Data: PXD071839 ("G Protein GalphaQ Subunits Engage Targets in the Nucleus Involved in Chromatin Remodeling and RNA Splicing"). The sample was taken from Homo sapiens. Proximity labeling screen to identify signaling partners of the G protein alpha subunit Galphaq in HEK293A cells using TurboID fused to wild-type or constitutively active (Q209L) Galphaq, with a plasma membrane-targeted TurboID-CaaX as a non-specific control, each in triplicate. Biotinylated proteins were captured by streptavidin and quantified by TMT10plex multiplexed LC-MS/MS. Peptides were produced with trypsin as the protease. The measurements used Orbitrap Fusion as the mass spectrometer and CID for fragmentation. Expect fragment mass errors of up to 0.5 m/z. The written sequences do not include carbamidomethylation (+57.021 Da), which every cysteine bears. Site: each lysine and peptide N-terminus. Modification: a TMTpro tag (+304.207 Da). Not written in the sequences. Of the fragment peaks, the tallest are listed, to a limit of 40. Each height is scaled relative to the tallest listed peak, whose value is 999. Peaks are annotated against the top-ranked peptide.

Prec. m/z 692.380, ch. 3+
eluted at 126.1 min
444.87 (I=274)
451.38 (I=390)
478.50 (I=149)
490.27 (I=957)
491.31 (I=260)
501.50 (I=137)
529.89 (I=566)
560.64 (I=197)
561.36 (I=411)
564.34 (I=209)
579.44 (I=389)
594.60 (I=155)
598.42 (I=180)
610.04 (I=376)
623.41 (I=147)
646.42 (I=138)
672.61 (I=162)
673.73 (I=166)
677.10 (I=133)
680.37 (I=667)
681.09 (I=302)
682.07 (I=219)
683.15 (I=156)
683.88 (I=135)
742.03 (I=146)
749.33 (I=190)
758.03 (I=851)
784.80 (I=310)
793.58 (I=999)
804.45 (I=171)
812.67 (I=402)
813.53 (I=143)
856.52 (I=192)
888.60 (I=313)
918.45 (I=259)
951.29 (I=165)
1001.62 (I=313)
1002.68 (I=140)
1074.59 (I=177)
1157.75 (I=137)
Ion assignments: 490.27 = y4, 491.31 = y4 iso1, 501.50 = b6^2, 561.36 = y5, 579.44 = b8^2, 594.60 = y11^2, 646.42 = b3, 758.03 = b11^2, 793.58 = b12^2, 804.45 = y7, 888.60 = b5, 918.45 = y8, 951.29 = b15^2, 1001.62 = b6, 1002.68 = b6 iso1, 1074.59 = y10, 1157.75 = b8
Possible peptides:
1. QVNLEIGVNNEAPFAR (very likely, 90%)
Mods: only the fixed ones
Share of listed intensity explained: 51%
Source protein: Desmocollin-3 (DSC3, Q14574)
Residues the ladder does not order: Q1-N3, L4-E5, G7-V8, N10-E11, P13-A15